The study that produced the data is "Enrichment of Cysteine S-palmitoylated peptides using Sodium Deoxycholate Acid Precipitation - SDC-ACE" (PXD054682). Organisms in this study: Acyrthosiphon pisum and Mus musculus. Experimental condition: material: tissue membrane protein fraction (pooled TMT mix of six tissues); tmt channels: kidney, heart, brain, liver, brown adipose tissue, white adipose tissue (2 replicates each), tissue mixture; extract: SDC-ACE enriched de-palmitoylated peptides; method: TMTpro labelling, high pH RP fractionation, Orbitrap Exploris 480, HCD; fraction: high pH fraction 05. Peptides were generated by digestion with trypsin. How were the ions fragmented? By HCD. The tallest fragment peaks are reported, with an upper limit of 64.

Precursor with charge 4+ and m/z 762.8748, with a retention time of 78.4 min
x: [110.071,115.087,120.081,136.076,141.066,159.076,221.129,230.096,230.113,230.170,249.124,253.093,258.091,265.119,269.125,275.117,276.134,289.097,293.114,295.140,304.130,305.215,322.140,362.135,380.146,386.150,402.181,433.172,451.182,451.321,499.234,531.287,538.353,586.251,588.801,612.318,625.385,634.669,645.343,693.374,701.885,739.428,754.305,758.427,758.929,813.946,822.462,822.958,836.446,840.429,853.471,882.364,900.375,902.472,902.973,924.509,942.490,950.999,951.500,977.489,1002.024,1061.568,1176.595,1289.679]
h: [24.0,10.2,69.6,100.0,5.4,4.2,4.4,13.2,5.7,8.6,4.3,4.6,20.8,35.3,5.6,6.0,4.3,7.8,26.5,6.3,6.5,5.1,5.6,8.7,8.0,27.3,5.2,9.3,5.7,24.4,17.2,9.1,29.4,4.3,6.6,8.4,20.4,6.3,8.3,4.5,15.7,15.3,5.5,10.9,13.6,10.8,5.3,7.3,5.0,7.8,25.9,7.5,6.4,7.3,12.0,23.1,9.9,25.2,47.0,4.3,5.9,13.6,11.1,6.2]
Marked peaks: 110.071 -> H immonium, 120.081 -> F immonium, 136.076 -> Y immonium, 141.066 -> int(SA-H2O), 159.076 -> int(SA), 221.129 -> int(FT-CO), 230.096 -> int(PC[Carbamidomethyl]-CO), 230.113 -> int(TQ), 249.124 -> int(FT), 253.093 -> int(DH), 258.091 -> int(PC[Carbamidomethyl]), 265.119 -> a2, 276.134 -> int(QF), 289.097 -> int(C[Carbamidomethyl]Q), 293.114 -> b2, 304.130 -> int(SAY-H2O), 305.215 -> cleaved tag, 322.140 -> int(SAY), 362.135 -> b3-H2O, 380.146 -> b3, 386.150 -> int(PC[Carbamidomethyl]Q), 402.181 -> int(C[Carbamidomethyl]QL), 433.172 -> b4-H2O, 451.182 -> b4, 451.321 -> y1, 499.234 -> int(PC[Carbamidomethyl]QL), 531.287 -> y7 2+, 538.353 -> y2, 588.801 -> y8 2+, 612.318 -> int(PC[Carbamidomethyl]QLL), 625.385 -> y3, 645.343 -> y9 2+, 693.374 -> y10-NH3 2+, 701.885 -> y10 2+, 739.428 -> y4, 754.305 -> b7-H2O, 758.427 -> y11 2+, 758.929 -> y11 2+ 13C, 813.946 -> y12-NH3 2+, 822.462 -> y12 2+, 822.958 -> y12 2+ 13C, 836.446 -> y5-NH3, 853.471 -> y5, 882.364 -> b8-H2O, 900.375 -> b8, 902.472 -> y13 2+, 902.973 -> y13 2+ 13C, 924.509 -> y6, 942.490 -> y14-NH3 2+, 950.999 -> y14 2+, 951.500 -> y14 2+ 13C, 1061.568 -> y7, 1176.595 -> y8, 1289.679 -> y9
Possible identities:
1. YESAYGTQFTPC[Carbamidomethyl]QLLLDHANNSSK[TMTpro] | 99%
PTMs: carbamidomethylation on C12 and a TMTpro tag on K24; Calculated monoisotopic mass: 3047.4619 Da; Error: +2.7 ppm; Share of listed intensity explained: 93%; Bond coverage: 18 of 23; Protein's organism: Mus musculus; Observed mass: 3047.470 Da; Stretches of unproven order: Y1-E2, Y5-Q8, F9-T10